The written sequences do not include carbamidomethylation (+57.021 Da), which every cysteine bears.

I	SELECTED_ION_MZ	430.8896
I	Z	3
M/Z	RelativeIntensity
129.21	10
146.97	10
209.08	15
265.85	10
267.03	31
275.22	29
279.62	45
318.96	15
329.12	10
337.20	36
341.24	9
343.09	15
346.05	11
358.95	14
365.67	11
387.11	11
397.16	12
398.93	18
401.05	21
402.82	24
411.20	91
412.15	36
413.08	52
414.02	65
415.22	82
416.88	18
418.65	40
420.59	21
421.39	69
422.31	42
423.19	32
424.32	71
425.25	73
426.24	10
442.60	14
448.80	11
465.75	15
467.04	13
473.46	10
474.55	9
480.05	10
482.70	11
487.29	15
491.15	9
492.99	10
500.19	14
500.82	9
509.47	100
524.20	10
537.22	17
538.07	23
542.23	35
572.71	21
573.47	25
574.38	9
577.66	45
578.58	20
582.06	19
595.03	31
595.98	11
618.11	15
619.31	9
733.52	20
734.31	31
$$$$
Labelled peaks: y1 +K at 146.97, y3 +GA at 275.22, y7 at 733.52, y10^2 +VLH at 542.23, y11^2 +A at 577.66, b2 +HA at 209.08, b4 +VL at 421.39, b5^2 +H at 279.62, b6^2 +D at 337.20, b10^2 at 537.22, b11^2 +A at 572.71, p-H2O^3 at 425.25
Best match: HAVLHDQTNGAK
Est. probability: 0.99
PTMs: none
Monoisotopic mass: 1289.6476 Da
Matched intensity: 25%
Bonds covered: 8 of 11
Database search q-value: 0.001
Protein match: 2-oxoglutarate dehydrogenase, mitochondrial (CHLRE_12g537200v5, A0A2K3D581)
Protein's organism: Chlamydomonas reinhardtii

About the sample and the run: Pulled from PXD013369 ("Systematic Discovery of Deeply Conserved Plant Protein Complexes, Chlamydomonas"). Derived from Chlamydomonas reinhardtii. Native lysis (liquid N2 grinding, freeze-thaw, NP40 buffer, sonication) or CelLytic PN nuclear extraction; SEC (BioSep-SEC-s4000) or mixed-bed ion exchange (PolyWAX-PolyWAX-PolyCAT); trypsin digestion (SP3 or in solution); C18 desalting; 75 min topspeed CID LC-MS/MS on Orbitrap Fusion or Fusion Lumos. The sample: run type: fraction series; strain: UTEX 2337 (cell wall-less); material: whole cells; extract: nuclear extract (CelLytic PN kit); method: size exclusion fractionation (BioSep-SEC-s4000), Orbitrap Fusion; fraction: 27. Proteolysis: trypsin. Fragment m/z values are accurate only to about 0.5.